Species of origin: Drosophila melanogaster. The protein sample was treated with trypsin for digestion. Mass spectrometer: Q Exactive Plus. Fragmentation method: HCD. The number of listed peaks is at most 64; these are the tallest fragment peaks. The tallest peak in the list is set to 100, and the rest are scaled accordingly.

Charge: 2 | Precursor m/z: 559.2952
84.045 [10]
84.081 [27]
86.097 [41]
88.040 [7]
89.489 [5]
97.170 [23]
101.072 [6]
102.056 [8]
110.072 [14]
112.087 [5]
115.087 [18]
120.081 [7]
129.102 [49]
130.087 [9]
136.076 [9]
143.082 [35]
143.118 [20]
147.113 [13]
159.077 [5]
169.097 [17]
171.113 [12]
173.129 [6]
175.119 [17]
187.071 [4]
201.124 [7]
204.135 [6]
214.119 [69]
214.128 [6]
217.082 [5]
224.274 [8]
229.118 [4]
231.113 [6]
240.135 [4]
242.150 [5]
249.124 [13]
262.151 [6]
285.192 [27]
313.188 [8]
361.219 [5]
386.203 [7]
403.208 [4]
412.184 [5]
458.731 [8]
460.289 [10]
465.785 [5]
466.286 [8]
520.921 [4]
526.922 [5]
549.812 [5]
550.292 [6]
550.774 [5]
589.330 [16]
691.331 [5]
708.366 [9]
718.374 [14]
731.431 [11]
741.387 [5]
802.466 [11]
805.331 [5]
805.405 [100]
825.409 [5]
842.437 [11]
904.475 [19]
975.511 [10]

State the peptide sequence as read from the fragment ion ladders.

The precursor ion at m/z 559.2952 carries charge 2+, so its neutral mass is 1116.576 Da.

In the y series, reading runs from the C-terminus and begins at water plus a proton (19.018):
y1 175.119: +156.101 = R
y2 262.151: +87.032 = S
y3 361.219: +99.068 = V
y4 460.289: +99.070 = V
y5 589.330: +129.041 = E
y6 718.374: +129.044 = E
y7 805.405: +87.031 = S
y8 904.475: +99.070 = V
y9 975.511: +71.036 = A
Delta mass, final y ion to intact peptide (MH+): 142.07 = maybe A + A

Stepping through the b ions from the N-terminus, beginning from a proton (1.007):
b2 143.082: +142.075 = maybe A + A
b3 214.119: +71.037 = A
b4 313.188: +99.069 = V

Sequence with mass gaps: <gap 142.075>AVSEEVVSR.

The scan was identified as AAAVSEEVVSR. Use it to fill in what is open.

Gap 142.075 -> AA (142.074)
The whole peptide comes to 1116.578 Da, against 1116.576 measured.

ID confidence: near certain, 99%
Fragment matches: 84.045 = Imm-E-H2O, 102.056 = Imm-E, 112.087 = Imm-R-NH3, 115.087 = a2, 143.082 = b2, 143.118 = int AV-CO, 171.113 = int AV, 175.119 = y1, 201.124 = int EV-CO, 214.119 = b3, 217.082 = int SE, 229.118 = int EV, 242.150 = int AAV, 262.151 = y2, 285.192 = a4, 313.188 = b4, 361.219 = y3, 403.208 = y7++, 460.289 = y4, 550.292 = precursor-H2O++, 589.330 = y5, 718.374 = y6, 805.405 = y7, 904.475 = y8, 975.511 = y9